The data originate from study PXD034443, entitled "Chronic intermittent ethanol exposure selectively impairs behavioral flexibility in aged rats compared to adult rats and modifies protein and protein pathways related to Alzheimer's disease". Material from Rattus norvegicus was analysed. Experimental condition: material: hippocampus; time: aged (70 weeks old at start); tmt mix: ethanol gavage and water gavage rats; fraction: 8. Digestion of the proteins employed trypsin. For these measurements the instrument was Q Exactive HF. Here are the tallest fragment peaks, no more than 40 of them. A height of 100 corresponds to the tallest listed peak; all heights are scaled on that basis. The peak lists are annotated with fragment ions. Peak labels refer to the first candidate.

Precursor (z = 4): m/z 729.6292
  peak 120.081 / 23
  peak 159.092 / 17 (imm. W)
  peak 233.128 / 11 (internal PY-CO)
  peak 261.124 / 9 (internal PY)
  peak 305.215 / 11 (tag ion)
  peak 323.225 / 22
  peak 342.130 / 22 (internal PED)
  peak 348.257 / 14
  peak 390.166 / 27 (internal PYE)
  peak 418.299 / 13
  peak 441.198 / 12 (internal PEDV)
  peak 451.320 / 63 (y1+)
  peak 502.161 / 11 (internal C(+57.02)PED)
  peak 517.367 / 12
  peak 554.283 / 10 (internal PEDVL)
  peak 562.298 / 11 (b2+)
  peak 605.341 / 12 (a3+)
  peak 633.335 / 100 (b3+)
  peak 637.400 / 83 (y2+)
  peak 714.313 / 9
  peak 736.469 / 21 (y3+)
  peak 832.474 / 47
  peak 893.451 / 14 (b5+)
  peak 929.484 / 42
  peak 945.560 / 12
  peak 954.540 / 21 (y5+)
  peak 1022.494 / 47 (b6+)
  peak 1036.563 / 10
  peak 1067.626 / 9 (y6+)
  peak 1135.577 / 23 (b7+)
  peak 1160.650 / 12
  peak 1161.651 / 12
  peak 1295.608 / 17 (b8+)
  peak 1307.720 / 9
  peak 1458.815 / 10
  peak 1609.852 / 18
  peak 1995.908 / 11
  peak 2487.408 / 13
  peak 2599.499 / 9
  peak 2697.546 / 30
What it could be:
* (+304.21)-C(+57.02)PAPYEIC(+57.02)PEDVLISMVWK(+304.21) [99%]
Modified residues: a TMTpro tag on the N-terminus, carbamidomethylation on C1, carbamidomethylation on C8 and a TMTpro tag on K19
Precursor mass error: -1.8 ppm
Source protein: Adhesion G protein-coupled receptor B3 (Adgrb3, D4A831)
Measured neutral mass: 2914.488 Da
Order not shown by the fragments: C1-P2, P4-Y5, P9-L13, S15-M16